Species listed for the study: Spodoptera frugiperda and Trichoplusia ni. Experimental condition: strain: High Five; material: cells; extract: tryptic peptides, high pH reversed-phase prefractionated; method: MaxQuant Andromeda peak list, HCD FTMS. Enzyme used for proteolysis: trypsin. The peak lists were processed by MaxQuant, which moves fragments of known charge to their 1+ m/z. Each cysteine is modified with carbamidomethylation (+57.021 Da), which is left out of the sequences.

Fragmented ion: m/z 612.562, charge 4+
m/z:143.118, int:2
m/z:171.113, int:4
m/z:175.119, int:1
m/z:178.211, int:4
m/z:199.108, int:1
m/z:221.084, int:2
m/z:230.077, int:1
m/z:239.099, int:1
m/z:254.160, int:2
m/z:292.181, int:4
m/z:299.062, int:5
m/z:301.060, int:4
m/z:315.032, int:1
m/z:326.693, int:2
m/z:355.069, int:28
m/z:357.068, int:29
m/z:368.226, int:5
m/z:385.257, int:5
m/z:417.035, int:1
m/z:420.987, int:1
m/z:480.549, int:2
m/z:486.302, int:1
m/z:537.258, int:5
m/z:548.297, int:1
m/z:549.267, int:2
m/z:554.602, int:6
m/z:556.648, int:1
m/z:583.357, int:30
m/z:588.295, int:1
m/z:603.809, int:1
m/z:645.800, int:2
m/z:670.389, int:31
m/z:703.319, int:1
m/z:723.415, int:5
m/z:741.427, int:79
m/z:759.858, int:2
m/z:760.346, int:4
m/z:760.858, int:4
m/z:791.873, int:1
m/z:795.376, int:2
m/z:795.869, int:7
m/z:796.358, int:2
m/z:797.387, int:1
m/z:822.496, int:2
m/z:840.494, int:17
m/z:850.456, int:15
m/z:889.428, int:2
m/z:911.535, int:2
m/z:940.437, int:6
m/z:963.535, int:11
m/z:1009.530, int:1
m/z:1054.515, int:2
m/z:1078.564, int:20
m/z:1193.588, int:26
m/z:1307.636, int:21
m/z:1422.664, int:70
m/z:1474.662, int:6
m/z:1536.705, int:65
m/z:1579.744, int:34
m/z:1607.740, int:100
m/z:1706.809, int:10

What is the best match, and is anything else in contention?
RPRPVEDIDDNDNAVASPTPLR [99%]

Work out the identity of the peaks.
143.118 AV-CO internal, 171.113 AV internal, 175.119 y1+, 199.108 PT internal, 230.077 DN internal, 254.160 b2+, 292.181 y5++, 326.693 y6-H2O++, 368.226 y3-NH3+, 385.257 y3+, 486.302 y4+, 583.357 y5+, 588.295 b10-H2O++, 670.389 y6+, 703.319 b12-NH3++, 723.415 y7-H2O+, 741.427 y7+, 759.858 b13-H2O++, 760.346 b13-NH3++, 795.376 b14-H2O++, 795.869 b14-NH3++, 840.494 y8+, 850.456 b7+, 889.428 b16++, 911.535 y9+, 963.535 b8+, 1078.564 b9+, 1193.588 b10+, 1307.636 b11+, 1422.664 b12+, 1536.705 b13+, 1579.744 a14+, 1607.740 b14+, 1706.809 b15+

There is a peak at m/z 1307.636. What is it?
m/z 1307.636 is assigned as b11+, that is, the first 11 residues (RPRPVEDIDDN), charge 1+.

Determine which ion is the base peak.
m/z 1607.740 is assigned as b14+, that is, the first 14 residues (RPRPVEDIDDNDNA), charge 1+.

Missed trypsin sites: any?
No missed cleavages.